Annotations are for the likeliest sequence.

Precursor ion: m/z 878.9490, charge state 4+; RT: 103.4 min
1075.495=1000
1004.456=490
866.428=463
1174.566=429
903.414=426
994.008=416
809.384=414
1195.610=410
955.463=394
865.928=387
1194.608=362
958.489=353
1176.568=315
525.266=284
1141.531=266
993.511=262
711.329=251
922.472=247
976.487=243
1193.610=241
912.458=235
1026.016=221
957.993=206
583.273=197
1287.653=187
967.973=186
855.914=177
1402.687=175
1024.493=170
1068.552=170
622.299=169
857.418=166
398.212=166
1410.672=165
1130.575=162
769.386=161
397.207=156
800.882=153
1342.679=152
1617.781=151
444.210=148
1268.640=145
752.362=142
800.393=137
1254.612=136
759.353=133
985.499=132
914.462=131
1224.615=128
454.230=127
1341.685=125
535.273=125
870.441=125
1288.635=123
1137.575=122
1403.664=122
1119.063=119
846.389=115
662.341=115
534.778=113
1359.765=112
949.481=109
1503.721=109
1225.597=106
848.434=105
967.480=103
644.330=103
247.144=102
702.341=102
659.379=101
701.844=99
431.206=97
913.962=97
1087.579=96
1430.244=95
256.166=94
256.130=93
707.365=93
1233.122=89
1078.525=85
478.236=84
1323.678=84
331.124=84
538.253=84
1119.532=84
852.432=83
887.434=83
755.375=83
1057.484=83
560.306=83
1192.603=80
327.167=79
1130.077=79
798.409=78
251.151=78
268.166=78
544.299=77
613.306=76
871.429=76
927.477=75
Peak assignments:
1075.495 → y10
1004.456 → y9
866.428 → y16++ iso1
1174.566 → y11
903.414 → y8
994.008 → y19++ iso1
809.384 → y15++
955.463 → b9
865.928 → y16++
958.489 → y18++ iso1
525.266 → PGLEQ internal
1141.531 → b10
993.511 → y19++
711.329 → b7
922.472 → y17++
957.993 → y18++
583.273 → b6
1287.653 → y12
1402.687 → y13
622.299 → y5
857.418 → y16-NH3++
1410.672 → b13-H2O
1130.575 → y22++ iso1
397.207 → EPGL internal
800.882 → y15-NH3++
1617.781 → y15
444.210 → LNTD internal
752.362 → y14++
800.393 → y15-H2O++
1254.612 → b11
759.353 → y6
914.462 → y17-NH3++ iso1
454.230 → b5
535.273 → y4
846.389 → y7
949.481 → y18-NH3++
1503.721 → y14
644.330 → y12++
702.341 → y13++ iso1
701.844 → y13++
431.206 → y3-NH3
913.962 → y17-NH3++
256.166 → AAL internal
256.130 → a3
331.124 → NTD internal
538.253 → y10++
1057.484 → y10-H2O
1130.077 → y22++
268.166 → PGL internal
Possible peptides: {"GEPGLEQPFWISSVAALLNTDLVATGSHSSC(pam)VR": "99%"}
Modifications: propionamide on C31
Monoisotopic mass: 3511.7406 Da
Neutral mass: 3511.767 Da
Residues the ladder does not order: G1-L5, P8-F9, S12-V14, S30-R33

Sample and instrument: The sample under study is from Homo sapiens. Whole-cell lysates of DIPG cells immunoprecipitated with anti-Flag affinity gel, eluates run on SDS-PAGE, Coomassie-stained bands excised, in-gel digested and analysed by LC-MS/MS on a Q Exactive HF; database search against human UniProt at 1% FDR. Proteins were digested with trypsin. Spectra from Q Exactive HF, fragmentation method HCD.